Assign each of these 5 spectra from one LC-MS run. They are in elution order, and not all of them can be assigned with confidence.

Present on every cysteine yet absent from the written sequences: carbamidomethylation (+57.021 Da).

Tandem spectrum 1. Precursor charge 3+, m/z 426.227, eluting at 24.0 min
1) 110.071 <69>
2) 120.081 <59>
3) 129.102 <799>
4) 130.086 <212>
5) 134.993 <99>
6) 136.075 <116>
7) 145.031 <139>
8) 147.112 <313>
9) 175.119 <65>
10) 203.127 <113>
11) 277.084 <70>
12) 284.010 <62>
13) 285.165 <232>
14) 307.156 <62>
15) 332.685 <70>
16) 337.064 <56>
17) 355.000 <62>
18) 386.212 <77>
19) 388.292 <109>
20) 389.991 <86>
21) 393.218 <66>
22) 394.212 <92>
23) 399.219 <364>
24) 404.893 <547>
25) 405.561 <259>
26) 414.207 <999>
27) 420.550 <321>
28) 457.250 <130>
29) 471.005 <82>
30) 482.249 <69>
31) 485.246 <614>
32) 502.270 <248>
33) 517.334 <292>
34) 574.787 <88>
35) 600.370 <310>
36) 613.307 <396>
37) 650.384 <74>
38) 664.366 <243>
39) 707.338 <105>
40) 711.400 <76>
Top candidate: RQEAQM(ox)ELKK
Assignment confidence: confident, 99%
Competing matches: none in contention
Explained intensity: 70%
Species: Homo sapiens
Peak annotations: y1-H2O at 129.102 | y1-NH3 at 130.086 | y1 at 147.112 | int. M(ox)E at 277.084 | b2 at 285.165 | b5++ at 307.156 | y5++ at 332.685 | a3 at 386.212 | y3 at 388.292 | precursor-CH4SO+++ at 404.893 | b3 at 414.207 | precursor-NH3+++ at 420.550 | a4 at 457.250 | b4 at 485.246 | y4 at 517.334 | y5-CH4SO at 600.370 | b5 at 613.307 | y5 at 664.366

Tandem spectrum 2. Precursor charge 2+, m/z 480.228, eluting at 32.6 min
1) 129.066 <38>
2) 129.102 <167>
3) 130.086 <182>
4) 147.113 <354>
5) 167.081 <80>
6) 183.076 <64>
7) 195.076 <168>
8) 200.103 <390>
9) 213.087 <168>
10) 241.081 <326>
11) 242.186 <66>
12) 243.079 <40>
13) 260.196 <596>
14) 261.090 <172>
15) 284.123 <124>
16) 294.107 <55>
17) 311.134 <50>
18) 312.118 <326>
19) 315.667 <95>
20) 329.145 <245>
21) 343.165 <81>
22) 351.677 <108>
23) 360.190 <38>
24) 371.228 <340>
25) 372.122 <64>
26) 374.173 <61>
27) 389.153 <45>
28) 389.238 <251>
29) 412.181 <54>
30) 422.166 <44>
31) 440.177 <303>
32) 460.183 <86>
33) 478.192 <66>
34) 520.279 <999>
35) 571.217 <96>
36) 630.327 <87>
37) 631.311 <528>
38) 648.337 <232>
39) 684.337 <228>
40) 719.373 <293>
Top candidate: (pyro)-QEAQMELK
Assignment confidence: confident, 99%
Competing matches: none in contention
Explained intensity: 89%
Species: Homo sapiens
Peak annotations: y1-H2O at 129.102 | y1-NH3 at 130.086 | y1 at 147.113 | int. AQ at 200.103 | a2 at 213.087 | b2 at 241.081 | y2-H2O at 242.186 | int. ME-H2O at 243.079 | y2 at 260.196 | int. ME at 261.090 | a3 at 284.123 | b3-H2O at 294.107 | int. EAQ-H2O at 311.134 | b3 at 312.118 | y5-H2O++ at 315.667 | int. EAQ at 329.145 | y6-NH3++ at 351.677 | y6++ at 360.190 | y3-H2O at 371.228 | int. MEL at 374.173 | y3 at 389.238 | a4 at 412.181 | b4-H2O at 422.166 | b4 at 440.177 | int. EAQM at 460.183 | y4 at 520.279 | b5 at 571.217 | y5-H2O at 630.327 | y5-NH3 at 631.311 | y5 at 648.337 | y6 at 719.373

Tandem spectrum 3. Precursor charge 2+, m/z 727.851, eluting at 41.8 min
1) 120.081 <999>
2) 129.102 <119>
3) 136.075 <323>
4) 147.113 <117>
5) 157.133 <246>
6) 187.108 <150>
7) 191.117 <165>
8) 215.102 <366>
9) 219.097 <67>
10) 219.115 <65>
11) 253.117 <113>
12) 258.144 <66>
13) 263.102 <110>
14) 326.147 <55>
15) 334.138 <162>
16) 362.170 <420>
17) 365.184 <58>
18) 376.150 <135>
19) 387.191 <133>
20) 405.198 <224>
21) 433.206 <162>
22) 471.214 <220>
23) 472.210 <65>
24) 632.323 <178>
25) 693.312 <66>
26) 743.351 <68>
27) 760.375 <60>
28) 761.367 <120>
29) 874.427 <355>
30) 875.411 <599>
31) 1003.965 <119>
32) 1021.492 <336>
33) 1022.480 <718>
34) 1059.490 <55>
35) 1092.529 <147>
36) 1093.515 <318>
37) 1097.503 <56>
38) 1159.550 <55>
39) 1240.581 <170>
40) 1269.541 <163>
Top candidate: VDFAFNQNLEEK selected as M+1
Assignment confidence: leaning, 70%
Competing matches: VDFAFN(deam)QNLEEK (doubtful, 10%); VDFAFNQ(deam)NLEEK (doubtful, 10%)
Species: Homo sapiens
Peak annotations under the best match: F immonium at 120.081 | y1-H2O at 129.102 | y1 at 147.113 | a2 at 187.108 | b2 at 215.102 | y2-H2O at 258.144 | int. DF at 263.102 | int. DFA at 334.138 | b3 at 362.170 | y3-H2O at 387.191 | y3 at 405.198 | b4 at 433.206 | y5 at 632.323 | y6-NH3 at 743.351 | y6 at 760.375 | y7 at 874.427 | y8 at 1021.492 | y9 at 1092.529

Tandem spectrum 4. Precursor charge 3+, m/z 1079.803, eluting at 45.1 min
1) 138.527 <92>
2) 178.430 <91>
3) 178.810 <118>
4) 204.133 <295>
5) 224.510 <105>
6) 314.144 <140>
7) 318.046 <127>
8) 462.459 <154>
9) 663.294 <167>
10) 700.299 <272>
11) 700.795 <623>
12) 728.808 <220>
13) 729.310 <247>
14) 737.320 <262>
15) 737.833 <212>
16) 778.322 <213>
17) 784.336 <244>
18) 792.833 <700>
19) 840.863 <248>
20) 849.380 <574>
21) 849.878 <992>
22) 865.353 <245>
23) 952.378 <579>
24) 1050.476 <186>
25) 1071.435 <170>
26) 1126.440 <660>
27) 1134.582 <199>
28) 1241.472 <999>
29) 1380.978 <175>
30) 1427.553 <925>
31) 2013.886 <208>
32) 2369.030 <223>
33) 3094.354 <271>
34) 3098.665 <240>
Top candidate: M(ox)ETWLHEQEAQGQLLWDSSSSDSDEQGK
Assignment confidence: fairly confident, 90%
Competing matches: none in contention
Explained intensity: 71%
Species: Homo sapiens
Peak annotations: y2 at 204.133 | int. QGQ at 314.144 | y6 at 663.294 | b11++ at 700.299 | b12++ at 728.808 | b12++ iso1 at 729.310 | y7 at 778.322 | b13-NH3++ at 784.336 | b13++ at 792.833 | b14-NH3++ at 840.863 | b14++ at 849.380 | b14++ iso1 at 849.878 | y8 at 865.353 | y9 at 952.378 | b8 at 1071.435 | y11 at 1126.440 | y12 at 1241.472 | y13 at 1427.553

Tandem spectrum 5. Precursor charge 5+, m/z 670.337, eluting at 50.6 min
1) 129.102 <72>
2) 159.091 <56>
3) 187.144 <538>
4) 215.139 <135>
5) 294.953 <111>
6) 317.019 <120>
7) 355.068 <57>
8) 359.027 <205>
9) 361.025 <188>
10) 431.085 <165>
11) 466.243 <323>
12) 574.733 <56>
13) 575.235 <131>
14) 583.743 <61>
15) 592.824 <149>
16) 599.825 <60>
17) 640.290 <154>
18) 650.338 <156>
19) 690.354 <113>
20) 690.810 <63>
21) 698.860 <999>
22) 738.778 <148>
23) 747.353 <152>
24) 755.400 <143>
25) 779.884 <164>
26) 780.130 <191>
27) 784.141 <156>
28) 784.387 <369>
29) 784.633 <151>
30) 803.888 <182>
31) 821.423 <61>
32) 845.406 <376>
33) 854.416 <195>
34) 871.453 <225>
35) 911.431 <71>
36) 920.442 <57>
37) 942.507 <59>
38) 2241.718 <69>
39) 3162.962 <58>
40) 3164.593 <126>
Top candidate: TLQSTPRNDDHDLLTMLPDEILNRGPGNSK
Assignment confidence: fairly confident, 90%
Competing matches: none in contention
Explained intensity: 58%
Species: Homo sapiens
Peak annotations: y1-H2O at 129.102 | a2 at 187.144 | b2 at 215.139 | y13+++ at 466.243 | y11++ at 592.824 | y12++ at 650.338 | y13-NH3++ at 690.354 | b12++ at 690.810 | y13++ at 698.860 | b13++ at 747.353 | y14++ at 755.400 | b14++ at 803.888 | b15-H2O++ at 845.406 | b15++ at 854.416 | y16++ at 871.453 | b16-NH3++ at 911.431 | y9 at 942.507

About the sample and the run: The sample analysed here came from Homo sapiens. enzyme=trypsin. Fragmentation was done with HCD.